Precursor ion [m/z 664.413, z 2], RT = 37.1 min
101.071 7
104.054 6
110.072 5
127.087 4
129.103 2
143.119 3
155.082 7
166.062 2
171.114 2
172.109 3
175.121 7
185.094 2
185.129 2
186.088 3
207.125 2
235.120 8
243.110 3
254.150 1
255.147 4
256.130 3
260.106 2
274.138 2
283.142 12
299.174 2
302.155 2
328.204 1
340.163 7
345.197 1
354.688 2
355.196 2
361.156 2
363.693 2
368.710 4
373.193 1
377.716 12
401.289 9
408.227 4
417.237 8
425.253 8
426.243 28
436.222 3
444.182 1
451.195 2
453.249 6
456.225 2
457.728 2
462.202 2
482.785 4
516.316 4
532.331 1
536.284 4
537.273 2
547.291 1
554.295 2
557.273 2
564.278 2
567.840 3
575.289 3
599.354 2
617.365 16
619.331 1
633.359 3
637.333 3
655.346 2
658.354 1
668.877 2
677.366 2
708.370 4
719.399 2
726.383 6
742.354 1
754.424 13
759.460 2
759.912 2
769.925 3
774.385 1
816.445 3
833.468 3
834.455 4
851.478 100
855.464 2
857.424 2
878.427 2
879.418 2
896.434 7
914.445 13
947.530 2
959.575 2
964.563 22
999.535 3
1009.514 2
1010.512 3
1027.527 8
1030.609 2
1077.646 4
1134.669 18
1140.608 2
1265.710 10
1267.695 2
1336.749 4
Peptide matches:
1. IAIATVQVPFLR (high)
Modified residues: none; Elemental formula: C63H106N16O15; Monoisotopic mass: 1326.8024 Da; Share of listed intensity explained: 5%; Backbone bonds with an ion: 6 of 11; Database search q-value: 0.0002; Source protein: Glycosyl transferase, family 1 (DEACI_0195, A0A8S0W677); Organism: Acididesulfobacillus acetoxydans; Observed mass: 1326.811 Da; Residues whose order the peaks leave open: I1-A2, T5-V6, Q7-V8, P9-L11
Peaks accounted for: 101.071 is imm. Q; 175.121 is y1; 185.129 is b2; 532.331 is y4; 599.354 is y11-NH3++; 759.460 is y6; 959.575 is y8; 1030.609 is y9

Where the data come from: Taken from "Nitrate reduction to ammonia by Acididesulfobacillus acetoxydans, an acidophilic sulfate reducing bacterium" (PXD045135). The sample analysed here came from Acididesulfobacillus acetoxydans. Sample details: strain: DSM 29876; material: cells; medium: anoxic basal medium with glycerol and yeast extract; time: mid-exponential phase; treatment: nitrate as electron acceptor (20 mM nitrate). Cleaved with trypsin. Fragment spectra were generated by HCD and measured on Orbitrap Exploris 480.